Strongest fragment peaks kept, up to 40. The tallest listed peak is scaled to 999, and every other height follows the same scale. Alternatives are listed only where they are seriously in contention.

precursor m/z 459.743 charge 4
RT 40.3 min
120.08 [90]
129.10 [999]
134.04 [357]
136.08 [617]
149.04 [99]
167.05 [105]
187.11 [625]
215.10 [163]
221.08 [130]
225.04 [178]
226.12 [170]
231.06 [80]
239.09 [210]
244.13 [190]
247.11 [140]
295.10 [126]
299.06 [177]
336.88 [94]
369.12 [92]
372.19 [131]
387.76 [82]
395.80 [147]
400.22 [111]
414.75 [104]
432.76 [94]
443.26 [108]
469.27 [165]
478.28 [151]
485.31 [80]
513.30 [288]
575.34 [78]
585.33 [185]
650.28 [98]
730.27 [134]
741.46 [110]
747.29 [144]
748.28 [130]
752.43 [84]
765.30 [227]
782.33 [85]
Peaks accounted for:
| m/z | ion |
|---|---|
| 134.04 | y1 |
| 136.08 | Imm-Y |
| 187.11 | a2 |
| 215.10 | b2 |
| 231.06 | y2-17 |
| 244.13 | internal DK |
| 372.19 | internal DKQ |
| 400.22 | b4 |
| 443.26 | internal KVQS |
| 469.27 | b9-18(2+) |
| 478.28 | b9(2+) |
| 485.31 | a5 |
| 513.30 | b5 |
| 585.33 | b11(2+) |
| 650.28 | y5-17 |
| 765.30 | y6-17 |
| 782.33 | y6 |
Assignment: DVKGIKVQSVDKQYND 0.90
Modifications: none; Monoisotopic mass: 1834.9425 Da; Backbone bonds with an ion: 7 of 15; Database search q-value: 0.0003; Taxon: Homo sapiens; Precursor neutral mass: 1834.943 Da; Order not shown by the fragments: D1-V2, K3-G4, K6-S9, K12-N15

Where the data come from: The sample is from Homo sapiens. Sample conditions: material: tumor tissue; clinical group: clear cell renal cell carcinoma; extract: HLA class II peptides (Tü39 and L243 immunoprecipitation). The experiment did not involve protease digestion of the sample. Fragment spectra were generated by HCD and measured on LTQ Orbitrap.